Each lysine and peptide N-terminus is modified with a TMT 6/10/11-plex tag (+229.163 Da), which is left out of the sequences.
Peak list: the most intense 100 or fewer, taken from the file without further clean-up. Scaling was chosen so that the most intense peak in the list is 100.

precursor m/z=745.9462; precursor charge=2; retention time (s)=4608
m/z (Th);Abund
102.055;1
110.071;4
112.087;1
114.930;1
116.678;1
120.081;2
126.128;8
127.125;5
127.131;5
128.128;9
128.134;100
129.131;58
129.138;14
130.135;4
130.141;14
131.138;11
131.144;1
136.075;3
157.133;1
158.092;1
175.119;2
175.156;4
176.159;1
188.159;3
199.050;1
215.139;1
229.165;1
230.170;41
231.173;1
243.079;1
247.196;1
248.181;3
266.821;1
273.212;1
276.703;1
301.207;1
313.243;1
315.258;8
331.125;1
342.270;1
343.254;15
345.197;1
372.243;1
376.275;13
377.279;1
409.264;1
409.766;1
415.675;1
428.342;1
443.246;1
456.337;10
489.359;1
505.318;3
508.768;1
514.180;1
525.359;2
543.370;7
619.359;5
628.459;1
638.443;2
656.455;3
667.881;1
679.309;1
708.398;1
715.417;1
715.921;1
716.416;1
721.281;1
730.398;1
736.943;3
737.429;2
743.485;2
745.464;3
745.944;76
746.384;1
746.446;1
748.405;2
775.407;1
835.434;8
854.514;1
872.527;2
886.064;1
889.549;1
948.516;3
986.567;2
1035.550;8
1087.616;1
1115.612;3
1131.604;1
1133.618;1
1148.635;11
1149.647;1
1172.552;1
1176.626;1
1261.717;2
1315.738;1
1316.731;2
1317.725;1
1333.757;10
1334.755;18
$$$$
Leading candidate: ILSLSENEK - almost certain
PTMs: only the fixed ones
Formula: C60[13C]8H117N13[15N]2O21
Precursor mass error: +1.4 ppm
Intensity explained: 85%
Bond coverage: 8 of 8
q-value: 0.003
Neutral mass: 1489.878 Da
Explained peaks: Imm-E = 102.055, reporter ion = 126.128, reporter ion = 127.125, reporter ion = 127.131, reporter ion = 128.128, reporter ion = 128.134, reporter ion = 129.131, reporter ion = 129.138, reporter ion = 130.135, reporter ion = 130.141, reporter ion = 131.138, reporter ion = 131.144, tag ion = 230.170, tag ion 13C = 231.173, a1 = 315.258, internal-SEN = 331.125, b1 = 343.254, y1 = 376.275, y1 13C = 377.279, a2 = 428.342, b2 = 456.337, y2 = 505.318, b3-H2O = 525.359, b3 = 543.370, y3 = 619.359, a4 = 628.459, b4-H2O = 638.443, b4 = 656.455, y4-H2O = 730.398, parent-H2O(2+) = 736.943, parent-NH3(2+) = 737.429, b5 = 743.485, parent(2+) = 745.944, parent(2+) 13C = 746.446, y4 = 748.405, y5 = 835.434, b6-H2O = 854.514, b6 = 872.527, y6 = 948.516, b7 = 986.567, y7 = 1035.550, a8 = 1087.616, b8 = 1115.612, y8-NH3 = 1131.604, y8 = 1148.635, y8 13C = 1149.647

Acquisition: The sample material stems from Plasmodium falciparum. Conditions of this sample: material: schizont-infected erythrocytes; genotype: PfAIP-2xFKBP-GFP with mCherry-FRB-BirA* ligase; extract: streptavidin enrichment of biotinylated proteins; method: TMT labelling, nanoLC-MS/MS Q Exactive Plus, positive DDA; mixed samples: rapalog-treated and untreated. Enzyme used for proteolysis: trypsin.